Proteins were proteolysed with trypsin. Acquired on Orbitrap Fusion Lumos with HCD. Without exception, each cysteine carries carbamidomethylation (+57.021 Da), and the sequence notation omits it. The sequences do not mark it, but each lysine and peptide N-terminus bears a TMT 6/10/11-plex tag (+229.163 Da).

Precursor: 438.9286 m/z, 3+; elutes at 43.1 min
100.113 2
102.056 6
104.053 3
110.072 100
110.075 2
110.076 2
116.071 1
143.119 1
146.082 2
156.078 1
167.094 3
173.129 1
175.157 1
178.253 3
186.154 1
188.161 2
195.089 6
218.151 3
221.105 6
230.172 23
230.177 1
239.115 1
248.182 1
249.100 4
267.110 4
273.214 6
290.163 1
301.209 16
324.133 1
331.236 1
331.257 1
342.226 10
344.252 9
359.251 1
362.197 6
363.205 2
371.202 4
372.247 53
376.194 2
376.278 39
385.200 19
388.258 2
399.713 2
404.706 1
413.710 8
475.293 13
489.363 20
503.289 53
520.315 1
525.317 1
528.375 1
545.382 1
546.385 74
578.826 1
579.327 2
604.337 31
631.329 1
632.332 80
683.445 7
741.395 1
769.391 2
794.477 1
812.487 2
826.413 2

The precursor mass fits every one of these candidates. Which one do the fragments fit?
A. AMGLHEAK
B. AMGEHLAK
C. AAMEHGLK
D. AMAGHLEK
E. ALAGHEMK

AAMEHGLK, listed as C. For the b and y ions, the match counts are 2 for A, 2 for B, 14 for C, 4 for D and 2 for E.

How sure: near certain, 99%
What each peak is: y1 +K 376.278 | y2 +L 489.363 | y3 +G 546.385 | y4 +H 683.445 | y4^2 342.226 | y5 +E 812.487 | b1 +A 301.209 | b2 +A 372.247 | b3 +M 503.289 | b4 +E 632.332 | b5 +H 769.391 | b5^2 385.200 | b6 +G 826.413 | b6^2 413.710 | y1-17 359.251 | y3-18 528.375 | y5-18 794.477 | b5-18^2 376.194 | b6-18^2 404.706 | a1 273.214 | a2 344.252 | a3 475.293 | a4 604.337 | a5 741.395 | int. HG-28 167.094 | int. HG 195.089 | int. EH-28 239.115 | int. EH-18 249.100 | int. EH 267.110 | int. EHG 324.133 | Imm-E 102.056 | Imm-M 104.053 | Imm-H 110.072 | cleaved tag 230.172